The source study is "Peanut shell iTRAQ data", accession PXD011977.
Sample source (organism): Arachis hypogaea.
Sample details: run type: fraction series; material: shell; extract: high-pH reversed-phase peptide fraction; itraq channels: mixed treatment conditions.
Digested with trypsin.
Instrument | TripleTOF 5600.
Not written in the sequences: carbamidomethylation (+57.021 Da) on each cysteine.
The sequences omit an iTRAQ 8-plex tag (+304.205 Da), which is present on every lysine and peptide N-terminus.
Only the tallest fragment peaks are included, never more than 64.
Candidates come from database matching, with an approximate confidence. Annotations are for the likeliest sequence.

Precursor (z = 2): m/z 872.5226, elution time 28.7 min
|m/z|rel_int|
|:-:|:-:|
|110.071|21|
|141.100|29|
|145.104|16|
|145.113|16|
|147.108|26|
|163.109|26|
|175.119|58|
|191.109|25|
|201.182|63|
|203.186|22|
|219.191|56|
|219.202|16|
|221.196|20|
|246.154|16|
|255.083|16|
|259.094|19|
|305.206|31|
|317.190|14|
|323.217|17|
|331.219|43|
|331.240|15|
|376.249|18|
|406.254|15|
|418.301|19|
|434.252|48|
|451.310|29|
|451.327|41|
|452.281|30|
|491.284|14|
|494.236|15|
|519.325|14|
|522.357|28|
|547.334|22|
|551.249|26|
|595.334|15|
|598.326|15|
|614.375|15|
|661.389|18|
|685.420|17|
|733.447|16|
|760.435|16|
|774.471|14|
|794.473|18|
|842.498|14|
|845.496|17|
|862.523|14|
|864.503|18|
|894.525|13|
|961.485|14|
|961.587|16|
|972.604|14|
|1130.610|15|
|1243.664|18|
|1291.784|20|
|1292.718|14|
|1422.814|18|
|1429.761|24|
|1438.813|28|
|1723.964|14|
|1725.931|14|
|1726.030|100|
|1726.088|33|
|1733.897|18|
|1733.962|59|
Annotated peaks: 175.119 y1 +R; 331.219 y2 +R; 434.252 b1 +E; 547.334 b2 +L; 972.604 b6; 406.254 a1
Candidate peptides:
1) ELVNLVVVAGDRR (prob. 0.90)
PTMs: only the fixed ones; Elemental formula: C69[13C]7H134N23[15N]O22; Mass error: -0.2 ppm; Matched intensity: 13%; Backbone bonds with an ion: 5 of 12; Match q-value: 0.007; Observed mass: 1743.031 Da